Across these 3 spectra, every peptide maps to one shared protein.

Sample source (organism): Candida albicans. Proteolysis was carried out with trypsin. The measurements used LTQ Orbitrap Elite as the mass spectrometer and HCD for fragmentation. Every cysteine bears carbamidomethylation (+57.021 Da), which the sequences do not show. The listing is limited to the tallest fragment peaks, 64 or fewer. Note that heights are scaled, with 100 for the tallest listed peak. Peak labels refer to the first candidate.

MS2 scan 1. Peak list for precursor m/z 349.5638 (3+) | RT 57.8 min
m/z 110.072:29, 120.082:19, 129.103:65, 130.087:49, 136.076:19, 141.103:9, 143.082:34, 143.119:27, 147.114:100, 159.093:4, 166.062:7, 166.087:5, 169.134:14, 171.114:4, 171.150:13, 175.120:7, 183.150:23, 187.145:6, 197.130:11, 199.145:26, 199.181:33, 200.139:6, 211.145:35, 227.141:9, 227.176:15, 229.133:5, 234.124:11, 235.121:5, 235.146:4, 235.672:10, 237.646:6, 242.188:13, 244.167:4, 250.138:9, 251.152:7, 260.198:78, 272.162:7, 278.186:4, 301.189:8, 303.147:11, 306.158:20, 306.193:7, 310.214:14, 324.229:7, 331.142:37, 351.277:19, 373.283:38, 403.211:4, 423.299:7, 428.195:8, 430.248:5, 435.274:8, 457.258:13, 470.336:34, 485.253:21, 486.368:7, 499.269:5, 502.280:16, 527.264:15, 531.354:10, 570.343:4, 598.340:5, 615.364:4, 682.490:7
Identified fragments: 147.114 = y1+, 260.198 = y2+, 373.283 = y3+, 187.145 = y3++, 486.368 = y4+, 682.490 = y6+, 129.103 = y1-H2O+, 130.087 = y1-NH3+, 242.188 = y2-H2O+, 200.139 = a2+, 310.214 = internal PVI, 423.299 = internal PVII, 110.072 = Imm-H
Potential peptides:
- NIHPVIIIK 99%

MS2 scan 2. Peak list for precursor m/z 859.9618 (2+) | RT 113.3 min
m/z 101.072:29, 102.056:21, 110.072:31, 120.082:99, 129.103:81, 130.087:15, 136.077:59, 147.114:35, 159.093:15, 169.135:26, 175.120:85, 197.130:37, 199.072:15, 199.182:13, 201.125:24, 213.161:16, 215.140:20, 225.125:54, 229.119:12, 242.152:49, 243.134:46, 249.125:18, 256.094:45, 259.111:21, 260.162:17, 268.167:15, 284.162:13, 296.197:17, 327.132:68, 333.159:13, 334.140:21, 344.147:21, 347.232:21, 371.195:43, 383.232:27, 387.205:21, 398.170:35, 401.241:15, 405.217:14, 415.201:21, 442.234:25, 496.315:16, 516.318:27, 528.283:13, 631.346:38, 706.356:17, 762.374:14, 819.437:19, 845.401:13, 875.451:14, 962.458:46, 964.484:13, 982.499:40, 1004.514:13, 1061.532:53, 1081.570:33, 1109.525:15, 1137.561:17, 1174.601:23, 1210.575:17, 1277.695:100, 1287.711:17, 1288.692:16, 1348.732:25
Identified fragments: 175.120 = y1+, 706.356 = y6+, 819.437 = y7+, 982.499 = y8+, 1081.570 = y9+, 1277.695 = y11+, 1348.732 = y12+, 243.134 = b2+, 371.195 = b3+, 442.234 = b4+, 387.205 = y3-NH3+, 964.484 = y8-H2O+, 225.125 = b2-H2O+, 102.056 = a1+, 215.140 = a2+, 268.167 = internal APV, 296.197 = internal PVV, 101.072 = Imm-Q, 136.077 = Imm-Y
Potential peptides:
- [Acetyl]-SIQAPVVYLNTSTQR 99%

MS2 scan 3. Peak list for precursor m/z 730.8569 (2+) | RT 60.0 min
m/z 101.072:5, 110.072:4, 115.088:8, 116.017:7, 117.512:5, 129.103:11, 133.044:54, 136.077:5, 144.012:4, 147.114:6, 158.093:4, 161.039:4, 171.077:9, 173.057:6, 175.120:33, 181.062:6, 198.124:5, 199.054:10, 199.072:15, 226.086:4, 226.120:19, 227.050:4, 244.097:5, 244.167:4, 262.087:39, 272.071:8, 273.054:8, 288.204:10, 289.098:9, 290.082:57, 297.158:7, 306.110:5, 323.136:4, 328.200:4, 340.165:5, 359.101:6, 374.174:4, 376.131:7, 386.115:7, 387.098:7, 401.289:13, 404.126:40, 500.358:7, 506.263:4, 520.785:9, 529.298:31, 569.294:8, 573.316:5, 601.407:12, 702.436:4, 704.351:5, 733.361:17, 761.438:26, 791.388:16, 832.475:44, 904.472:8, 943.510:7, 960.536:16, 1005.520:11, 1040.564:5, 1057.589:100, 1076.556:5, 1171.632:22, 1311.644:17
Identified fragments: 175.120 = y1+, 288.204 = y2+, 401.289 = y3+, 500.358 = y4+, 601.407 = y5+, 761.438 = y6+, 832.475 = y7+, 960.536 = y8+, 1057.589 = y9+, 529.298 = y9++, 1171.632 = y10+, 290.082 = b2+, 404.126 = b3+, 158.093 = y1-NH3+, 943.510 = y8-NH3+, 1040.564 = y9-NH3+, 520.785 = y9-NH3++, 272.071 = b2-H2O+, 386.115 = b3-H2O+, 387.098 = b3-NH3+, 133.044 = a1+, 262.087 = a2+, 376.131 = a3+, 198.124 = internal PQ-CO, 226.120 = internal PQ, 297.158 = internal PQA, 340.165 = internal NPQ, 101.072 = Imm-Q
Potential peptides:
- CENPQACTVLLR 99%

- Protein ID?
  T-complex protein 1 subunit gamma (CCT3, Q5AK16).

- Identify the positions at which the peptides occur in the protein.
  SIQAPVVYLNTSTQR (2-16), NIHPVIIIK (116-124), CENPQACTVLLR (366-377).

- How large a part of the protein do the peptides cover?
  Together they cover 36 out of 529 residues (7%).